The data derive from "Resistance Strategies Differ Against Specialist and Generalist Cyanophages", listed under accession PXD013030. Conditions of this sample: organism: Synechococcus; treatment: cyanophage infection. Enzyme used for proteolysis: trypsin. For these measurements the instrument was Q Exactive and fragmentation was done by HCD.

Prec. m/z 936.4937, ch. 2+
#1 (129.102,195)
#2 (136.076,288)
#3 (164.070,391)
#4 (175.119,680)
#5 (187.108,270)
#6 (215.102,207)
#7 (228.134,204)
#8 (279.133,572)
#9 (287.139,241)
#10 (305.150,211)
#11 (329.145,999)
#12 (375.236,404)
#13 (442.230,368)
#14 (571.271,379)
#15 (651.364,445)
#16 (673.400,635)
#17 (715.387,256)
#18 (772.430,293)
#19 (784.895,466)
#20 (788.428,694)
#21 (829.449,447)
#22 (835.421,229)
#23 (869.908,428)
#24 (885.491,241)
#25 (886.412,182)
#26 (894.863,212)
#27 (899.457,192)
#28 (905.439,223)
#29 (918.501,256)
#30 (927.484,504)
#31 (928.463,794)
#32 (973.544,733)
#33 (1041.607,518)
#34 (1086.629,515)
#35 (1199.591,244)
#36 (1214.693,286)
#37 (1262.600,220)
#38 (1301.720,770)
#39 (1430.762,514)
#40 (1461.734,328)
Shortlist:
1) DVNLESQLK[Carbamidomethyl]DGQITVR	fairly confident
Modified residues: carbamidomethylation on K9
Chemical formula: C78H134N24O29
Precursor error: -1.1 ppm
Backbone bonds with an ion: 11 of 15
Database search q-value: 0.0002
Neutral mass: 1870.973 Da
Stretches of unproven order: D1-V2, G11-I13, T14-V15
Ions assigned:
* 329.145 = b3
* 1301.720 = y11
* 973.544 = y8
* 788.428 = y7
* 175.119 = y1
* 673.400 = y6
* 1086.629 = y9
* 1430.762 = y12
* 927.484 = precursor-H2O^2+
* 829.449 = y14^2+
* 651.364 = y11^2+
* 375.236 = y3
* 571.271 = b5
* 442.230 = b4
* 772.430 = y13^2+
* 1214.693 = y10
* 187.108 = a2
* 1199.591 = b10
* 215.102 = b2
* 228.134 = internal-NL